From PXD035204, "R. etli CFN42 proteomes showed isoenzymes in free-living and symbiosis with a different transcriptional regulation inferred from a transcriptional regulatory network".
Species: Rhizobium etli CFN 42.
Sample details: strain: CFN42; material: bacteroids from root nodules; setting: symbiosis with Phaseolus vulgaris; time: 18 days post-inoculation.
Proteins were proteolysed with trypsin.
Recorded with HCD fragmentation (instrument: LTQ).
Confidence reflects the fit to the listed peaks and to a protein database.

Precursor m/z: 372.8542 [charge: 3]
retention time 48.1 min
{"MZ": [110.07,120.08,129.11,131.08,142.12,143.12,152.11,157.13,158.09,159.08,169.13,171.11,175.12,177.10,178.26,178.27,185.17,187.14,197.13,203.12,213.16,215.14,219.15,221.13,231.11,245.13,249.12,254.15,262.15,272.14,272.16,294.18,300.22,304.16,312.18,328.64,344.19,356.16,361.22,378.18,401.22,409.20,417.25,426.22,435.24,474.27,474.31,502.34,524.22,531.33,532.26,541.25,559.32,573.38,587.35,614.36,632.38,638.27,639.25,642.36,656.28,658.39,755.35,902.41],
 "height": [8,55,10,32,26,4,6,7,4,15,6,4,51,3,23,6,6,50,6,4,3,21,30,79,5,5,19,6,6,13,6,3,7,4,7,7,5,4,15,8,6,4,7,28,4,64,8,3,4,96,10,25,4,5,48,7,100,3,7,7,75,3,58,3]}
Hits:
1. ITFVDDNHR (99%)
Modified residues: none
Precursor mass error: +4.3 ppm
Explained intensity: 37%
Cleavages seen: 7 of 8
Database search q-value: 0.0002
Protein match: Hypothetical conserved protein (RHE_CH01177, Q2KB04)
Location: 122-130
Taxon: Rhizobium etli
Neutral mass: 1115.541 Da
Peaks accounted for:
  110.07 immonium H
  120.08 immonium F
  158.09 y1-NH3
  175.12 y1
  187.14 a2
  197.13 b2-H2O
  215.14 b2
  312.18 y2
  328.64 y5^2+
  344.19 b3-H2O
  378.18 y6^2+
  409.20 y3-NH3
  426.22 y3
  524.22 y4-NH3
  541.25 y4
  638.27 y5-H2O
  639.25 y5-NH3
  656.28 y5
  755.35 y6
  902.41 y7
Probable second peptide in the scan: LTGIVSR [z=2] - y2 262.15, b3 272.16, y3 361.22, y4 474.31, y5 531.33, y6 632.38